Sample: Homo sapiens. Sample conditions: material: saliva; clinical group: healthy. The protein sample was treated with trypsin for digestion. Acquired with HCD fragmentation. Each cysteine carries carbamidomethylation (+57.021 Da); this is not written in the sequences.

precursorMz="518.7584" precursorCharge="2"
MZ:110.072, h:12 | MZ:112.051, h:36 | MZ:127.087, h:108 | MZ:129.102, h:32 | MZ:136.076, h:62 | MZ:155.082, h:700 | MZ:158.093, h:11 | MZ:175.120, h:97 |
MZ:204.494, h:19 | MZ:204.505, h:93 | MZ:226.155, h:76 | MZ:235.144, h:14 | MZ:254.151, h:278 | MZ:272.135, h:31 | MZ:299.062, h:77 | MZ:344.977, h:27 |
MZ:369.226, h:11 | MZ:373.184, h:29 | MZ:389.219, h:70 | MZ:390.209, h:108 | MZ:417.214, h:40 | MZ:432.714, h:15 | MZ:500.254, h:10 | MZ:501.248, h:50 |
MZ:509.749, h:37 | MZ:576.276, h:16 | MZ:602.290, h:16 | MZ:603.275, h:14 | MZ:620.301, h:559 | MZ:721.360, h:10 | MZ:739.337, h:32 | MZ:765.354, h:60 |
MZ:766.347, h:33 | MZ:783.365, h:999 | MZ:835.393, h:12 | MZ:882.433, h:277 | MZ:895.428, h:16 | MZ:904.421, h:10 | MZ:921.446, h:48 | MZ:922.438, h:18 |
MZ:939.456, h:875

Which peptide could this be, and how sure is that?
PGVYTETNR [very strong, 99%]

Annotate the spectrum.
175.120 → y1+
390.209 → y3+
620.301 → y5+
783.365 → y6+
882.433 → y7+
939.456 → y8+
155.082 → b2+
254.151 → b3+
417.214 → b4+
158.093 → y1-NH3+
272.135 → y2-NH3+
373.184 → y3-NH3+
501.248 → y4-H2O+
602.290 → y5-H2O+
603.275 → y5-NH3+
765.354 → y6-H2O+
432.714 → y7-H2O++
921.446 → y8-H2O+
922.438 → y8-NH3+
500.254 → b5-H2O+
127.087 → a2+
226.155 → a3+
389.219 → a4+
509.749 → parent-H2O++
136.076 → imm Y

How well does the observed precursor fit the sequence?
The m/z should be 518.7565 in theory, so the error is +3.6 ppm.